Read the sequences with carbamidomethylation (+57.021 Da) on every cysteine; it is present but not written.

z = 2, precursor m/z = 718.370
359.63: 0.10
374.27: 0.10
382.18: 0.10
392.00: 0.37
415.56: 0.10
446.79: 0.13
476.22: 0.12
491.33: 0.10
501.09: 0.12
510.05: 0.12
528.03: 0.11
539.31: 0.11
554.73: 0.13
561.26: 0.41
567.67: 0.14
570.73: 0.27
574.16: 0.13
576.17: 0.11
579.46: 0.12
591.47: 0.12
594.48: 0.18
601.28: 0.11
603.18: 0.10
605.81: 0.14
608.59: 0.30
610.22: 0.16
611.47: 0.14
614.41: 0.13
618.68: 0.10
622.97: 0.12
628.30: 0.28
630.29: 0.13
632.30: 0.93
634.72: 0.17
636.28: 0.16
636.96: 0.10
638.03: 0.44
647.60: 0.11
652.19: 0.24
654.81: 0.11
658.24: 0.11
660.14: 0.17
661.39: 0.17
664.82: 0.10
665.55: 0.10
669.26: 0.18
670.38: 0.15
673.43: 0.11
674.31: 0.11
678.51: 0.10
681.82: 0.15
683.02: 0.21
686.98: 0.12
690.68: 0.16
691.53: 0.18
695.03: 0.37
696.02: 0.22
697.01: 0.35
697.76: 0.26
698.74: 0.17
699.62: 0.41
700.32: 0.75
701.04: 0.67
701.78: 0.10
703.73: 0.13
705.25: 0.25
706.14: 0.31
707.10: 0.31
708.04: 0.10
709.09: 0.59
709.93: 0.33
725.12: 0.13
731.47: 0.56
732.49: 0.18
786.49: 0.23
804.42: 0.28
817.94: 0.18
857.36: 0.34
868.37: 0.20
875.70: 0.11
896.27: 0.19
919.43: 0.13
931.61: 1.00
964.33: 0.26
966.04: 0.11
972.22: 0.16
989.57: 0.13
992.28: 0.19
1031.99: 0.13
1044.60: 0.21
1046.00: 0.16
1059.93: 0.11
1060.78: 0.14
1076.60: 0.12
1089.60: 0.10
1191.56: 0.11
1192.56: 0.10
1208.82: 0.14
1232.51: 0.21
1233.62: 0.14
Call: EDFLSLVADLEGK
Conf.: secure, 99%
Chemical formula: C64H102N14O23
Theoretical neutral mass: 1434.7242 Da
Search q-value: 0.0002
Observed mass: 1434.725 Da
Stretches of unproven order: E1-D2, S5-L6, D9-E11, G12-K13
Fragment assignments: 392.00 b3, 561.26 y5, 574.16 b5-H2O, 632.30 y6, 705.25 b6, 709.09 precursor-H2O++, 731.47 y7, 732.49 y7 13C, 804.42 b7, 857.36 b8-H2O, 931.61 y9, 1044.60 y10, 1191.56 y11, 1192.56 y11 13C, 1232.51 b11, 1233.62 b11 13C

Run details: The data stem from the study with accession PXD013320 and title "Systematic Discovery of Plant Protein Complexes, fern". The analysed material came from Ceratopteris richardii. Conditions of this sample: run type: fraction series; material: frond extract; extract: native extract, size exclusion chromatography. Peptides were produced with trypsin as the protease. Instrument: Orbitrap Fusion. MS2 resolution: low (0.5 m/z tolerance).